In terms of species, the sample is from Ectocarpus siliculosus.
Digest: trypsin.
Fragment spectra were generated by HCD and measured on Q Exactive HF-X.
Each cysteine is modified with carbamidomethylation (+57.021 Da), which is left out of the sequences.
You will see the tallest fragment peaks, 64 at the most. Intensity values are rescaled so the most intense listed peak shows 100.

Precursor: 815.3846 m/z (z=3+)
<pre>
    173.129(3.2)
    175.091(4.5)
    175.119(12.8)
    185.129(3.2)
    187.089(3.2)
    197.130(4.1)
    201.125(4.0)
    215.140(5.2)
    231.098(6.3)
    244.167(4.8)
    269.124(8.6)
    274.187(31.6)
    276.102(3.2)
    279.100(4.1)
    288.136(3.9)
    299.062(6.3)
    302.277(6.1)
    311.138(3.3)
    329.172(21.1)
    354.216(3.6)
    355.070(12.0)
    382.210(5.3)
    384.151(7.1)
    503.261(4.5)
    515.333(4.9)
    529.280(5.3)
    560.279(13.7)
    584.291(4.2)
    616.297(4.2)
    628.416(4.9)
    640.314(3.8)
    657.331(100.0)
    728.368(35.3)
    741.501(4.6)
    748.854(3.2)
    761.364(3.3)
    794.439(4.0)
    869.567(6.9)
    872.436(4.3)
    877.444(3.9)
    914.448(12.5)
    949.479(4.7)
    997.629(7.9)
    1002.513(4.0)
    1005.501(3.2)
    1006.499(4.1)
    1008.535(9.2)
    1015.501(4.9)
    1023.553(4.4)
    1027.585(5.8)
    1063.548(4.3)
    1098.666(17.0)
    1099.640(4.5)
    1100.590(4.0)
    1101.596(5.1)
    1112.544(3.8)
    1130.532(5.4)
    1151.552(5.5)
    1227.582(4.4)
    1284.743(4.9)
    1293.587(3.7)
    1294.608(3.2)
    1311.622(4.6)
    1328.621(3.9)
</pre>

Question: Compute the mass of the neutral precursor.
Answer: 2443.132 Da, from (m/z − 1.00728) × 3.

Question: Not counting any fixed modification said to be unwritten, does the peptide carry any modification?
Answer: No.

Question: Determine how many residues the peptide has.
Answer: The peptide is 23 residues long.

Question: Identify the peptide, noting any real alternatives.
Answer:
1. AMPGNLFSYGLYDTWAPGGGDVR (99%)

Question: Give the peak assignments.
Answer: 175.091 a2; 175.119 y1; 269.124 internal-PGN; 274.187 y2; 279.100 internal-YD; 288.136 internal-TW; 329.172 y7²⁺; 382.210 internal-PGNL; 384.151 internal-PGGGD; 503.261 y5; 529.280 internal-PGNLF; 560.279 y6; 584.291 b6; 640.314 y7-NH3; 657.331 y7; 728.368 y8; 914.448 y9; 1015.501 y10; 1130.532 y11; 1151.552 b11; 1293.587 y12

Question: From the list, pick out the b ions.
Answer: b6 and b11.

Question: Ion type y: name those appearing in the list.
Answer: y1, y2, y5, y6, y7, y8, y9, y10, y11 and y12.

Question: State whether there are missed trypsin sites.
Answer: None.

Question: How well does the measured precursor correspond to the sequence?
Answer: We calculate m/z 815.3828, so the error is +2.2 ppm.